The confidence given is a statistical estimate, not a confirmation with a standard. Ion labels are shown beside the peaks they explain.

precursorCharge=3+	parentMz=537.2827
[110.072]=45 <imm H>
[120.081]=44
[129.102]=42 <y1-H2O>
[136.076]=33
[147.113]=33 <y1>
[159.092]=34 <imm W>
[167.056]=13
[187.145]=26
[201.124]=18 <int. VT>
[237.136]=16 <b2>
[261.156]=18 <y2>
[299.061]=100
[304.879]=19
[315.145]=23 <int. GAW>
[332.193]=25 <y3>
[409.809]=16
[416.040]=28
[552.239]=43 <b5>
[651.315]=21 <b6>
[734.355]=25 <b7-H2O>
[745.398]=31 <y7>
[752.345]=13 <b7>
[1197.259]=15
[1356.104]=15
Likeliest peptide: HVGEEVTIGAWVANK (0.99)
PTMs: none | Calculated monoisotopic mass: 1608.8260 Da | Precursor error: +0.2 ppm | Explained intensity: 56% | Cleavages seen: 8 of 14 | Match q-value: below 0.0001 | Species: Bacillus subtilis | Neutral mass: 1608.826 Da | Order not shown by the fragments: H1-V2, G3-E5, G9-V12

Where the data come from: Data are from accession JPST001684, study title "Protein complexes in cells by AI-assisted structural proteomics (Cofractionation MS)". This one is from Bacillus subtilis subsp. subtilis str. 168. Experimental condition: strain: 168. Proteolysis was carried out with trypsin. Acquired on Q Exactive.